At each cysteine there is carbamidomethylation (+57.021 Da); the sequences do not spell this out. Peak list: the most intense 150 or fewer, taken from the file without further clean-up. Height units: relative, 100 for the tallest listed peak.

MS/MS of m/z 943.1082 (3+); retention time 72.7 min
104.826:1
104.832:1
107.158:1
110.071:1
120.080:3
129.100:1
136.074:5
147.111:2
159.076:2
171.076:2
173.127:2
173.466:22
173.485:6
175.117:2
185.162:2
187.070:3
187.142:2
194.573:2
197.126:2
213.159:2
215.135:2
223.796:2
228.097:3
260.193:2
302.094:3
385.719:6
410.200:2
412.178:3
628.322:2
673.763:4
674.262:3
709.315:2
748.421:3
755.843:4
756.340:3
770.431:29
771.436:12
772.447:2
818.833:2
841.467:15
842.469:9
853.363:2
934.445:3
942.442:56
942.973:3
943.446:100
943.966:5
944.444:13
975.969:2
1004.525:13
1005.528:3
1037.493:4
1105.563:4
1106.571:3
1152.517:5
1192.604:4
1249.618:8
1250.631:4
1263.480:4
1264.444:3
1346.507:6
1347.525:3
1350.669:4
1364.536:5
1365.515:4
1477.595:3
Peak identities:
147.111 → y1 +K
260.193 → y2 +L
770.431 → y7
385.719 → y7++
841.467 → y8 +A
1004.525 → y9 +Y
1105.563 → y10 +T
1192.604 → y11 +S
1249.618 → y12 +G
1350.669 → y13 +T
187.070 → b2 +AD
302.094 → b3 +D
1263.480 → b11
1364.536 → b12 +T
1477.595 → b13 +I
129.100 → y1-H2O
1346.507 → b12-H2O
673.763 → b12-H2O++
159.076 → a2
185.162 → internal-VL-CO
187.142 → internal-TI-CO
197.126 → internal-TI-H2O
213.159 → internal-VL
215.135 → internal-TI
412.178 → internal-PEGQ
110.071 → Imm-H
120.080 → Imm-F
136.074 → Imm-Y
674.262 → b12-H2O++ isotope
771.436 → y7 isotope
842.469 → y8 isotope
1005.528 → y9 isotope
1106.571 → y10 isotope
1250.631 → y12 isotope
Candidate peptides: {"ADDTSCSLHEFTITGSTYAPEGQVLK": "90%"}
Mods: only the fixed ones; Chemical formula: C121H187N31O45S; Bonds covered: 13 of 25; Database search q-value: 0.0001; From protein: P-type Ca(2+) transporter (ROHU_030734, A0A498LYA4); Organism: Labeo rohita; Residues the ladder does not order: A1-D2, T4-F11, P20-V24

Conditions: The sample under study is from Labeo rohita. Conditions of this sample: material: intestine tissue; treatment: vehicle (PBS injection); time: 48 hours post infection. Digest: trypsin. These are HCD spectra acquired on Orbitrap Fusion.